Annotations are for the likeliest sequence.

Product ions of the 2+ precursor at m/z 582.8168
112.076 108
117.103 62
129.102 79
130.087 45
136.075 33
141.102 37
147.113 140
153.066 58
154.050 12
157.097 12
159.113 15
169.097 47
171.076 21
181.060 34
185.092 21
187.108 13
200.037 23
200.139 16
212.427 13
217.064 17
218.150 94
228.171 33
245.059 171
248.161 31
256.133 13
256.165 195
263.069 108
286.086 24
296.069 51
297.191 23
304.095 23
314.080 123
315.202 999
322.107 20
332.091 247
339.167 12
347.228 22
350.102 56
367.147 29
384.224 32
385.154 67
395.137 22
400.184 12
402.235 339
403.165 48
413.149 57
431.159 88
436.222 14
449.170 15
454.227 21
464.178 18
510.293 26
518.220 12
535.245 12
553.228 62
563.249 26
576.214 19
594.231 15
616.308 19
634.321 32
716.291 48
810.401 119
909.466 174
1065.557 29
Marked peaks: y1 (147.113); y2 (248.161); y3 (347.228); y4 (510.293); y7 (810.401); y8 (909.466); y9 (1065.557); b2 (256.165); y1-H2O (129.102); y1-NH3 (130.087); a2 (228.171); Imm-Y (136.075)
Peptide call: VK(fo)VGNEYVTK (medium, 70%); alternatively (fo)-VKVGNEYVTK (very low, 20%)
The doubt is over which residue is modified.

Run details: The sample analysed here came from Mus musculus. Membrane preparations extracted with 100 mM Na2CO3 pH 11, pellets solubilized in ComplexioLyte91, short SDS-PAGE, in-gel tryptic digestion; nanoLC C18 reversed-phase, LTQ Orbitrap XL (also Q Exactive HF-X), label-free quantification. The sample was digested using trypsin.